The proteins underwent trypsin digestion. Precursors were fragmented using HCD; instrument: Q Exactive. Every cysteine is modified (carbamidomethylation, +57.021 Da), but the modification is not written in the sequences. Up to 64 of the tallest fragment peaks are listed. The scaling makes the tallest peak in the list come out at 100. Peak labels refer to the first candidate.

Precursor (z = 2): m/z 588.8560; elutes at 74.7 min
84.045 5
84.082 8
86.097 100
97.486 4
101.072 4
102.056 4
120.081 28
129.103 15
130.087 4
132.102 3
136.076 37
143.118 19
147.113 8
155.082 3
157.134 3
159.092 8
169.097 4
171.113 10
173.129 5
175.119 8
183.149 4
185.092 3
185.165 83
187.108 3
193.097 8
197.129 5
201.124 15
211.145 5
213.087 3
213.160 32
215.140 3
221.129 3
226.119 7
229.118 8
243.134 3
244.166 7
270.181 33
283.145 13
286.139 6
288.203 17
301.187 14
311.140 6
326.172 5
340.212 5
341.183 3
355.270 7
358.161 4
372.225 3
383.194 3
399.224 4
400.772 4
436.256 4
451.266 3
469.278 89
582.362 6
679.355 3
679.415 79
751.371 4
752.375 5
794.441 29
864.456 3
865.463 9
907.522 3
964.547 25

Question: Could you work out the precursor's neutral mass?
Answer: First m/z − 1.00728, then × 2: 1175.697 Da.

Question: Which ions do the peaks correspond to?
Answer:
84.082	immonium K-17
86.097	immonium L/I
129.103	y1-18
130.087	y1-17
143.118	int(LG-28)
147.113	y1
155.082	int(GP)
169.097	int(PA)
171.113	int(LG)
183.149	int(PL-28)
185.092	int(DP-28)
185.165	a2
201.124	int(ID-28)
211.145	int(PL)
213.087	int(DP)
213.160	b2
226.119	int(PAG)
229.118	int(ID)
244.166	y2
270.181	b3
286.139	int(GID)
301.187	y3
326.172	int(IDP)
340.212	y7^2
372.225	y4
383.194	int(GIDP)
399.224	int(LGID)
436.256	int(PLPAG)
469.278	y5
582.362	y6
679.415	y7
794.441	y8
907.522	y9
964.547	y10

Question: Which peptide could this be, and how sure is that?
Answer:
#1 VLGIDPLPAGPK - very strong